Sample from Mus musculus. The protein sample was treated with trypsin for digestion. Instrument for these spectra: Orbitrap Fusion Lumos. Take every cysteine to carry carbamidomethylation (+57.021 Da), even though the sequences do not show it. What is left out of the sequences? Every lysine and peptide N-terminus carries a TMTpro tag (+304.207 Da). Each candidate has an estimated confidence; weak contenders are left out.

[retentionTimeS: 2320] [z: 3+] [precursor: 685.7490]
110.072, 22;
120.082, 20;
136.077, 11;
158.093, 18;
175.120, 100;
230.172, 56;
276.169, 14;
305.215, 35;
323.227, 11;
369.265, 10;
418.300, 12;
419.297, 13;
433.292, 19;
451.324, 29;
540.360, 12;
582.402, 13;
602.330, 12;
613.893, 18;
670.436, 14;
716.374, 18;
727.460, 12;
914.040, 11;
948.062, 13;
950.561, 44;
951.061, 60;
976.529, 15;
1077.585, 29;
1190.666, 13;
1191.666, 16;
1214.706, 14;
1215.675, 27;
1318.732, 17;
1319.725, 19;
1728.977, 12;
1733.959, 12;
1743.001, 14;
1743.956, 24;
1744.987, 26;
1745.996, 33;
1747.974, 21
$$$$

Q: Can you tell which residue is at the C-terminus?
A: Arginine (R).

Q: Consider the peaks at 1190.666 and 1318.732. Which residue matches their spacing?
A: Difference 128.066, in line with glutamine (Q) (residue mass 128.059).

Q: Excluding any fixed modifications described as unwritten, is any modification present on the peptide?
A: No, none to report.

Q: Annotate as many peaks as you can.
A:
175.120  y1 +R
602.330  y5
716.374  y6 +N
976.529  y8 +FL
1077.585  y9 +T
1190.666  y10 +I
1318.732  y11 +Q
369.265  b1^2 +K
433.292  b2^2 +Q
540.360  b4^2 +IT
613.893  b5^2 +F
670.436  b6^2 +L
727.460  b7^2 +N
158.093  y1-17
120.082  immonium F
305.215  cleaved tag
1191.666  y10 13C
1319.725  y11 13C

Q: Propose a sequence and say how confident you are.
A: KQITFLNAQIDR [confident, 99%]

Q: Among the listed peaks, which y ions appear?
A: y1, y5, y6, y8, y9, y10 and y11.

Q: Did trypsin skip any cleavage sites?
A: n = 1; after K1.

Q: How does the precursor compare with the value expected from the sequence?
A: Using the theoretical m/z of 685.7451, one obtains an error of +5.7 ppm.

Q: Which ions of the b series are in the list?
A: b1, b2, b4, b5, b6 and b7.